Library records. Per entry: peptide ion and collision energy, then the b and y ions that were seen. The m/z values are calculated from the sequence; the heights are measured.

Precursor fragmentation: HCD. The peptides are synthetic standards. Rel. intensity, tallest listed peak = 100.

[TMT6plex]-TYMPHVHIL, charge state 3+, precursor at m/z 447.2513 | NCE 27
BEGIN PEAKS
> 132.102 13 = y1;
> 245.186 9 = y2;
> 309.690 1 = y5(2+);
> 331.218 4 = b1;
> 358.216 13 = y6(2+);
> 382.245 8 = y3;
> 430.220 33 = b5(2+);
> 479.755 27 = b6(2+);
> 481.313 5 = y4;
> 494.281 39 = b2;
> 548.284 100 = b7(2+);
> 604.826 14 = b8(2+);
> 618.372 5 = y5;
> 625.322 26 = b3;
> 715.425 13 = y6;
> 722.374 2 = b4;
> 859.433 7 = b5;
> 958.502 18 = b6
END PEAKS

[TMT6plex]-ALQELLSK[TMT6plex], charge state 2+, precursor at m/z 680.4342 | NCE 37
BEGIN PEAKS
> 301.207 100 = b1;
> 376.276 40 = y1;
> 414.291 64 = b2;
> 463.308 55 = y2;
> 542.350 87 = b3;
> 576.392 50 = y3;
> 784.477 55 = b5;
> 818.518 36 = y5;
> 897.561 21 = b6;
> 946.577 23 = y6;
> 984.593 9 = b7;
> 1059.661 22 = y7
END PEAKS

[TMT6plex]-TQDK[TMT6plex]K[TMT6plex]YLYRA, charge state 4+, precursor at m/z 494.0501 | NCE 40
BEGIN PEAKS
> 246.156 11 = y2;
> 331.218 26 = b1;
> 409.219 14 = y3;
> 430.278 100 = b5(3+);
> 459.276 21 = b2;
> 466.284 16 = b4(2+);
> 467.299 80 = y7(3+);
> 484.632 99 = b6(3+);
> 505.641 5 = y8(3+);
> 521.816 15 = y6(2+);
> 522.327 98 = b7(3+);
> 548.328 16 = y9(3+);
> 574.303 100 = b3;
> 576.682 90 = b8(3+);
> 685.367 17 = y5;
> 757.958 5 = y8(2+)
END PEAKS

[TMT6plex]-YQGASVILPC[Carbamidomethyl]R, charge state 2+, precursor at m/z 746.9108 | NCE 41
BEGIN PEAKS
> 175.119 100 = y1;
> 335.150 7 = y2;
> 393.234 76 = b1;
> 432.202 74 = y3;
> 521.292 38 = b2;
> 545.286 24 = y4;
> 578.314 28 = b3;
> 649.351 36 = b4;
> 658.370 18 = y5;
> 736.383 98 = b5;
> 757.439 8 = y6;
> 835.451 84 = b6;
> 844.471 10 = y7;
> 915.508 8 = y8;
> 948.535 46 = b7;
> 972.530 30 = y9;
> 1061.619 11 = b8;
> 1100.588 24 = y10
END PEAKS

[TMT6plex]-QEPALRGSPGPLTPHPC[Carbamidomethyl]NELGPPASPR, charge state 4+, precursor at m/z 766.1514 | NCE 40
BEGIN PEAKS
> 175.119 18 = y1;
> 264.150 2 = y5(2+);
> 272.172 16 = y2;
> 312.677 4 = y6(2+);
> 358.229 19 = b1;
> 359.204 6 = y3;
> 430.241 4 = y4;
> 462.777 4 = b6(2+);
> 487.271 37 = b2;
> 491.288 1 = b7(2+);
> 527.294 18 = y5;
> 534.804 11 = b8(2+);
> 583.330 2 = b9(2+);
> 584.324 5 = b3;
> 589.995 3 = b15(3+);
> 611.841 100 = b10(2+);
> 624.346 43 = y6;
> 647.814 6 = y12(2+);
> 655.361 11 = b4;
> 660.367 15 = b11(2+);
> 681.368 78 = y7;
> 713.704 4 = b18(3+);
> 716.909 38 = b12(2+);
> 756.718 7 = b19(3+);
> 767.433 59 = b13(2+);
> 768.445 24 = b5;
> 794.452 45 = y8;
> 813.420 5 = b21(3+);
> 815.959 9 = b14(2+);
> 884.489 23 = b15(2+);
> 923.495 18 = y9;
> 1037.537 30 = y10;
> 1070.052 2 = b18(2+);
> 1197.568 22 = y11;
> 1222.674 6 = b10;
> 1294.621 59 = y12;
> 1431.680 4 = y13;
> 1528.733 6 = y14;
> 1533.859 5 = b13
END PEAKS

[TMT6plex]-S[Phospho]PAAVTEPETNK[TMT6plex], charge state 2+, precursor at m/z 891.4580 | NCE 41
BEGIN PEAKS
> 376.276 88 = y1;
> 397.169 88 = b1;
> 490.319 42 = y2;
> 565.258 22 = b3;
> 591.366 54 = y3;
> 636.296 17 = b4;
> 720.409 16 = y4;
> 735.364 5 = b5;
> 817.462 100 = y5;
> 946.504 9 = y6;
> 1047.552 15 = y7
END PEAKS

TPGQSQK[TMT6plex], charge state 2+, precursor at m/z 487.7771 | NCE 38
BEGIN PEAKS
> 199.108 25 = b2;
> 256.129 7 = b3;
> 376.276 65 = y1;
> 384.188 6 = b4;
> 437.253 50 = y6(2+);
> 504.334 36 = y2;
> 591.366 100 = y3;
> 719.425 16 = y4;
> 776.446 58 = y5
END PEAKS

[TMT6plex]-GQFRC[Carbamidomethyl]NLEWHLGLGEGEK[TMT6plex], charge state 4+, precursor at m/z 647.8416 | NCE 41
BEGIN PEAKS
> 287.192 2 = b1;
> 359.714 3 = b4(2+);
> 376.276 27 = y1;
> 415.250 4 = b2;
> 439.729 1 = b5(2+);
> 496.750 11 = b6(2+);
> 505.318 5 = y2;
> 519.924 7 = b10(3+);
> 553.292 11 = b7(2+);
> 557.619 1 = b11(3+);
> 562.340 31 = y3;
> 576.626 3 = b12(3+);
> 617.814 100 = b8(2+);
> 691.382 8 = y4;
> 710.853 32 = b9(2+);
> 748.404 26 = y5;
> 779.383 8 = b10(2+);
> 861.488 5 = y6;
> 864.436 1 = b12(2+);
> 918.509 13 = y7;
> 1031.593 2 = y8;
> 1234.620 6 = b8;
> 1420.699 1 = b9
END PEAKS

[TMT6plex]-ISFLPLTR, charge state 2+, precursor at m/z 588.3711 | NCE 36
BEGIN PEAKS
> 175.119 55 = y1;
> 276.167 6 = y2;
> 343.254 31 = b1;
> 389.251 1 = y3;
> 430.286 17 = b2;
> 486.303 19 = y4;
> 577.355 60 = b3;
> 599.388 8 = y5;
> 690.439 100 = b4;
> 746.456 11 = y6;
> 787.492 5 = b5;
> 833.488 58 = y7;
> 900.576 17 = b6;
> 1001.623 9 = b7
END PEAKS

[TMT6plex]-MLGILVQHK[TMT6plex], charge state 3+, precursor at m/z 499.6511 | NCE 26
BEGIN PEAKS
> 257.171 45 = y2(2+);
> 321.200 19 = y3(2+);
> 361.211 2 = b1;
> 370.734 25 = y4(2+);
> 376.276 47 = y1;
> 427.276 9 = y5(2+);
> 474.295 3 = b2;
> 483.819 1 = y6(2+);
> 512.329 6 = y7(2+);
> 513.335 99 = y2;
> 531.316 14 = b3;
> 561.339 14 = b8(2+);
> 568.871 2 = y8(2+);
> 641.393 44 = y3;
> 644.400 70 = b4;
> 740.462 13 = y4;
> 757.484 100 = b5;
> 853.546 2 = y5;
> 856.553 43 = b6;
> 984.611 25 = b7
END PEAKS

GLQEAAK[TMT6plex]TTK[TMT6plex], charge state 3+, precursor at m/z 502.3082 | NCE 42
BEGIN PEAKS
> 171.113 26 = b2;
> 299.171 9 = b3;
> 376.276 80 = y1;
> 428.214 7 = b4;
> 468.318 42 = y4(2+);
> 477.323 48 = y2;
> 503.837 81 = y5(2+);
> 539.355 100 = y6(2+);
> 578.371 55 = y3;
> 603.877 64 = y7(2+);
> 667.906 17 = y8(2+)
END PEAKS